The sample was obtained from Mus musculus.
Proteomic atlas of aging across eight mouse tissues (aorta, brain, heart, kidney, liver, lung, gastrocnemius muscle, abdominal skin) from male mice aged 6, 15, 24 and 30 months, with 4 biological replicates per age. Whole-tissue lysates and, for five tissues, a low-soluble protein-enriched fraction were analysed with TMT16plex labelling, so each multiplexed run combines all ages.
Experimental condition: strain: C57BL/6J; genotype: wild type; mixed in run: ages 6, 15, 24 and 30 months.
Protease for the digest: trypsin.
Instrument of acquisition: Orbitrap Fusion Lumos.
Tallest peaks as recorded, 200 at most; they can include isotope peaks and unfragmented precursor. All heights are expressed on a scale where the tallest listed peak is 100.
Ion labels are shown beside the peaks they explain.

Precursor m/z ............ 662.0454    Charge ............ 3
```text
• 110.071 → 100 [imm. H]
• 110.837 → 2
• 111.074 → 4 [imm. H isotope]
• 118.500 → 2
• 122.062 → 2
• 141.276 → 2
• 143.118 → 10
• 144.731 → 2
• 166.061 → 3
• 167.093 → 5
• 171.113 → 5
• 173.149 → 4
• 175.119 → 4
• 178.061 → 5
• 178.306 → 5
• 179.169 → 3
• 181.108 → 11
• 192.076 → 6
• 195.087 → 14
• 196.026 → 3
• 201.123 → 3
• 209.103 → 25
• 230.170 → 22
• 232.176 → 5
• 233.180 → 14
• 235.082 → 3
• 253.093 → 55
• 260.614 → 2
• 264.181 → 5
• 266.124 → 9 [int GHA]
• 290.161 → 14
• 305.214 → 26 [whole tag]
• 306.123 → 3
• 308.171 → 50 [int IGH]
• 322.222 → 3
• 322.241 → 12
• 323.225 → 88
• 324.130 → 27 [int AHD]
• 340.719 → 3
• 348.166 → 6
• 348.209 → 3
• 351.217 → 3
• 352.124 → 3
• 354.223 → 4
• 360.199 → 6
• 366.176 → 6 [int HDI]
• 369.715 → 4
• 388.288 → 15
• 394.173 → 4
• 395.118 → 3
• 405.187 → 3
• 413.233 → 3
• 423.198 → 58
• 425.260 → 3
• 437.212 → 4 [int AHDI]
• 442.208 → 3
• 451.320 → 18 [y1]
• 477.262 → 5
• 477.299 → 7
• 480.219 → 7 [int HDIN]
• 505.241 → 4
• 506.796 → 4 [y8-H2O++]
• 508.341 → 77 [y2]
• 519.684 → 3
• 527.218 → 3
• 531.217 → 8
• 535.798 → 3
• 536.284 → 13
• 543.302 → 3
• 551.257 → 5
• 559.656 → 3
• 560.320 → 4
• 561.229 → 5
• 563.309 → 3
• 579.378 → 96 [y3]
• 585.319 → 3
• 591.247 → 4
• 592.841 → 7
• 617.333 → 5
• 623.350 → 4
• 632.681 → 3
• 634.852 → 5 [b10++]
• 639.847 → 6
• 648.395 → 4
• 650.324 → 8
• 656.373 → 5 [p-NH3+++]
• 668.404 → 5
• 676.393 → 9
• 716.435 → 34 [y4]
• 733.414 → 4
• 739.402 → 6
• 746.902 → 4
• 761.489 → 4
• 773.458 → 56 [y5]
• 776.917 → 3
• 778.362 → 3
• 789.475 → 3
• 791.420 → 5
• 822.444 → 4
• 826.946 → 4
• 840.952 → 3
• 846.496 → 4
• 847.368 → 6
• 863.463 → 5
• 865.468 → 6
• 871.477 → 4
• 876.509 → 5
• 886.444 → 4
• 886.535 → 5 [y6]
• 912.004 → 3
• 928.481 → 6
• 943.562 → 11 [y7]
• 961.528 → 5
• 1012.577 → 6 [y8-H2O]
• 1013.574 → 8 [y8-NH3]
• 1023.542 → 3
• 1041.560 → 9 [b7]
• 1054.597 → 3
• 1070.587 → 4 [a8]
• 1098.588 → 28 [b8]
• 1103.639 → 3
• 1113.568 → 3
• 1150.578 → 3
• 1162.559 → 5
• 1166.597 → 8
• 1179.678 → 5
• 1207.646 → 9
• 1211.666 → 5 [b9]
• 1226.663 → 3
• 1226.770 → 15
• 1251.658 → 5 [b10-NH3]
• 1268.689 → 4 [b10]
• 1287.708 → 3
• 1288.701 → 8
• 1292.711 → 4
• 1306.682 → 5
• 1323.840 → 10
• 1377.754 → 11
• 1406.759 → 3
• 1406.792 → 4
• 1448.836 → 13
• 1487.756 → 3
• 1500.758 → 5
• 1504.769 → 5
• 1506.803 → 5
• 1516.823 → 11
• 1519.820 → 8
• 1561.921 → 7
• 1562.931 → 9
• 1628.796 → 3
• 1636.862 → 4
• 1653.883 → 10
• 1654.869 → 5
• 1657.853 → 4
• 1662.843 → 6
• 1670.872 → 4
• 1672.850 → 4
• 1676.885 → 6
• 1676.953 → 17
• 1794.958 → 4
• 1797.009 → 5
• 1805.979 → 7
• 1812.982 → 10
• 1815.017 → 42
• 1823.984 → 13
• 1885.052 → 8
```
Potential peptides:
1. [+304.2071]-VAHDINSGIGHAGK[+304.2071] - 99%
Modifications: a TMTpro tag on the N-terminus and a TMTpro tag on K14
Precursor error: -0.2 ppm
Matched intensity: 38%
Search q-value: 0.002
Protein match: Suprabasin (Sbsn, E9QPB2)
Protein positions: 90-103
Observed mass: 1983.114 Da